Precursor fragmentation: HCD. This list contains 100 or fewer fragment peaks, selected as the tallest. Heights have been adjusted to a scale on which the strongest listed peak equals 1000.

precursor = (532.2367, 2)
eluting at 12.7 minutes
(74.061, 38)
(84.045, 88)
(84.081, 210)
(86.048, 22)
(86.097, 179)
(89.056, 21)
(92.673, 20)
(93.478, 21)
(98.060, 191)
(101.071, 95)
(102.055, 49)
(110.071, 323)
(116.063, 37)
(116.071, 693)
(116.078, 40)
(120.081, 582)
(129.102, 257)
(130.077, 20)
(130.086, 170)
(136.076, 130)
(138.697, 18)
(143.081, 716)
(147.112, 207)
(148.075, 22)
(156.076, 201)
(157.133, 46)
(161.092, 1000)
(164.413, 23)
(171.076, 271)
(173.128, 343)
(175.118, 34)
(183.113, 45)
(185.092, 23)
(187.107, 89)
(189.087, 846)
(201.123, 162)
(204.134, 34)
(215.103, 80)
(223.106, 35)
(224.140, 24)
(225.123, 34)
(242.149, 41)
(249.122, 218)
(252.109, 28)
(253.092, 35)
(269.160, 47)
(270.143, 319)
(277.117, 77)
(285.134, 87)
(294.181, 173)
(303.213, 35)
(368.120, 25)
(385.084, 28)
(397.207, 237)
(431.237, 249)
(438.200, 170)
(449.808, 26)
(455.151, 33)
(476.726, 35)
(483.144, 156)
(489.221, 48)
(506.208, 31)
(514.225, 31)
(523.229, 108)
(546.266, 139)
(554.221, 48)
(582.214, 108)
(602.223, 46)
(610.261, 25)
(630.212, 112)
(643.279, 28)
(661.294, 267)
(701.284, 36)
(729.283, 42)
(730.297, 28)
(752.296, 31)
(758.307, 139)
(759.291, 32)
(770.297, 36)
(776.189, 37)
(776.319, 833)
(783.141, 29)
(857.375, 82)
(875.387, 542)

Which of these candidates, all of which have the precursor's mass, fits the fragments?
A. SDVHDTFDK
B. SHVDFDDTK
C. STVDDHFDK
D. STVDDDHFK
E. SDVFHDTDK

The peptide is STVDDDHFK (D). Count the b and y ions that match: 2 for A, 2 for B, 7 for C, 10 for D and 2 for E.

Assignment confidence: 99%
Explained peaks:
- imm(T), 74.061
- imm(K-NH3), 84.081
- imm(H), 110.071
- imm(F), 120.081
- y1-H2O+, 129.102
- y1-NH3+, 130.086
- y1+, 147.112
- a2+, 161.092
- b2-H2O+, 171.076
- internal TV-CO, 173.128
- internal TV-H2O, 183.113
- internal VD-CO, 187.107
- b2+, 189.087
- internal TV, 201.123
- internal VD, 215.103
- internal DH, 253.092
- b3-H2O+, 270.143
- internal HF, 285.134
- y2+, 294.181
- internal DDH, 368.120
- y3+, 431.237
- y7++, 438.200
- internal DDDH, 483.144
- parent-H2O++, 523.229
- y4+, 546.266
- y5-H2O+, 643.279
- y5+, 661.294
- y6-H2O+, 758.307
- y6-NH3+, 759.291
- b7+, 770.297
- y6+, 776.319
- y7-H2O+, 857.375
- y7+, 875.387